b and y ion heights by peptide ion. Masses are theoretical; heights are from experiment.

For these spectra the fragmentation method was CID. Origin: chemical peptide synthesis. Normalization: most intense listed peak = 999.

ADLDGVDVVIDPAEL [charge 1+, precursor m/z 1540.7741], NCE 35
429.234	11 y4
472.204	6 b5
544.261	29 y5
571.272	61 b6
657.345	33 y6
686.299	65 b7
756.414	137 y7
785.368	356 b8
855.482	59 y8
884.436	719 b9
970.509	46 y9
997.520	595 b10
1069.578	5 y10
1112.547	999 b11
1126.599	72 y11
1209.600	21 b12
1241.626	19 y12
1280.637	207 b13
1354.710	31 y13
1409.679	735 b14

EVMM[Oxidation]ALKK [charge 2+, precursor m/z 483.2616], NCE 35
147.113	226 y1
229.118	195 b2
230.168	28 y4^2+
275.208	245 y2
303.686	61 y5^2+
360.159	185 b3
369.206	624 y6^2+
388.292	222 y3
410.209	419 b7^2+
418.740	770 y7^2+
459.329	753 y4
507.194	67 b4
578.231	102 b5
606.364	413 y5
691.315	515 b6
737.405	999 y6
819.410	452 b7
836.473	185 y7

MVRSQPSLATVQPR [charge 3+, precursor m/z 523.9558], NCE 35
175.119	14 y1
194.112	3 b3^2+
231.116	12 b2
250.153	26 y4^2+
272.172	260 y2
300.677	63 y5^2+
301.658	24 b5^2+
336.195	115 y6^2+
350.184	44 b6^2+
387.217	13 b3
392.737	89 y7^2+
393.700	557 b7^2+
400.230	480 y3
436.253	88 y8^2+
450.242	690 b8^2+
474.249	10 b4
484.780	180 y9^2+
485.761	999 b9^2+
499.299	432 y4
536.284	381 b10^2+
548.809	4 y10^2+
585.819	331 b11^2+
592.325	9 y11^2+
600.346	748 y5
602.308	241 b5
649.848	478 b12^2+
670.376	24 y12^2+
671.383	649 y6
698.374	31 b13^2+
699.361	6 b6
719.910	12 y13^2+
784.468	164 y7
786.393	147 b7
871.500	22 y8
899.477	137 b8
968.552	8 y9
970.514	62 b9
1071.562	10 b10
1170.630	1 b11

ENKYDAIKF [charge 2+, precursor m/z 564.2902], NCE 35
166.086	178 y1
244.093	52 b2
268.129	2 b4^2+
294.181	983 y2
297.168	2 y5^2+
325.643	1 b5^2+
361.161	4 b6^2+
372.188	44 b3
378.700	2 y6^2+
407.265	145 y3
442.747	220 y7^2+
478.302	605 y4
481.751	591 b8^2+
499.769	999 y8^2+
535.251	94 b4
593.329	263 y5
650.278	232 b5
721.315	82 b6
756.393	613 y6
834.399	773 b7
884.488	196 y7
962.494	200 b8
998.531	2 y8

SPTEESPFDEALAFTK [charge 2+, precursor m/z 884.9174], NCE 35
248.160	4 y2
286.140	10 b3
395.229	100 y3
415.182	46 b4
466.266	137 y4
521.266	1 y9^2+
544.225	149 b5
569.793	21 y10^2+
579.350	66 y5
613.309	108 y11^2+
631.257	165 b6
650.387	70 y6
677.830	3 y12^2+
728.310	7 b7
742.351	7 y13^2+
779.430	116 y7
792.875	52 y14^2+
841.401	92 y15^2+
894.457	49 y8
990.405	73 b9
1041.525	45 y9
1119.448	39 b10
1138.578	999 y10
1190.485	50 b11
1225.610	742 y11
1303.569	103 b12
1354.652	274 y12
1374.606	98 b13
1483.695	96 y13
1521.674	74 b14
1584.743	60 y14
1622.722	12 b15